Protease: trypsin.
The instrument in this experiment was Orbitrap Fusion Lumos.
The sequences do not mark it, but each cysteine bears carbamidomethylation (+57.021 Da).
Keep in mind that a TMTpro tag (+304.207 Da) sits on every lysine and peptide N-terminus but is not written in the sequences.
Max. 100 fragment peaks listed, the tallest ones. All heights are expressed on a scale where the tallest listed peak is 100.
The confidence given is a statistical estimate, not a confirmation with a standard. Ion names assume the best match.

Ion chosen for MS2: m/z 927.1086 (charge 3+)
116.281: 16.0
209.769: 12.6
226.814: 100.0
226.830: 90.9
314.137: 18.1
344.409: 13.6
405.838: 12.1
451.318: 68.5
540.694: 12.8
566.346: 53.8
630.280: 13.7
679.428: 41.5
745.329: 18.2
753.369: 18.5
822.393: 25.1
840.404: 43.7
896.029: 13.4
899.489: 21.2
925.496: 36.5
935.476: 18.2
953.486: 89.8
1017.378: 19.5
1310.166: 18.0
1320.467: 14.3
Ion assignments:
451.318 y1
566.346 y2
679.428 y3
925.496 y5
753.369 b4
840.404 b5
953.486 b6
822.393 b5-H2O
935.476 b6-H2O
Proposed sequence: EGFDSLPESSEQEDDMLDK (confidence 90%)
Chemical formula: C105[13C]14H185N23[15N]4O46S | Calculated mass: 2778.3039 Da | Cleavages seen: 7 of 18 | Residues the ladder does not order: E1-D4, P7-D14, D15-M16